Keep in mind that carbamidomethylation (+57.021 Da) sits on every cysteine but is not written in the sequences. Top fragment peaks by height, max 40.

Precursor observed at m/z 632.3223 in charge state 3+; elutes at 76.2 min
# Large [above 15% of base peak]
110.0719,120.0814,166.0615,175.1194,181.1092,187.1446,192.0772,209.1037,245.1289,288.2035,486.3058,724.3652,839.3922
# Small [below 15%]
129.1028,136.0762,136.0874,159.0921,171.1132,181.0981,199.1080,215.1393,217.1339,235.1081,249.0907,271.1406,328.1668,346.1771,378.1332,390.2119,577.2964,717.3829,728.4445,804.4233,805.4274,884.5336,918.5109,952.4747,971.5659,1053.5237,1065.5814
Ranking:
1. AHPFFK[GG]TIDFSSDLR	very high, 99%
Modifications: a diglycine remnant of ubiquitin on K6
Monoisotopic mass: 1893.9373 Da
Error: +4.1 ppm
Matched intensity: 60%
Backbone bonds with an ion: 8 of 14
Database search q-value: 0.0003
Organism: Homo sapiens
Order not fixed by the main ion series: A1-H2, P3-K6, S11-D13
Assignments: immonium H (110.0719) | immonium F (120.0814) | y_1 (175.1194) | a_2 (181.1092) | int. TI-CO (187.1446) | b_2 (209.1037) | int. TI (215.1393) | int. PF-CO (217.1339) | int. FS (235.1081) | int. PF (245.1289) | y_2 (288.2035) | int. FK[GG] (390.2119) | y_5 (577.2964) | y_6 (724.3652) | y_7 (839.3922) | y_8 (952.4747) | y_9 (1053.5237)

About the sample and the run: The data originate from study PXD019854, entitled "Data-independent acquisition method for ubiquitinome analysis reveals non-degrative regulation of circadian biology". The sample is from Homo sapiens. Experimental condition: strain: U2OS; material: cells; treatment: MG132 (proteasome inhibitor); dose: 10 µM; time: 4 h; medium: DMEM with 10% fetal bovine serum; extract: diGly (K-ε-GG) antibody enrichment; fraction: pool P2. Protease for the digest: trypsin. Precursors were fragmented using HCD; instrument: Q Exactive.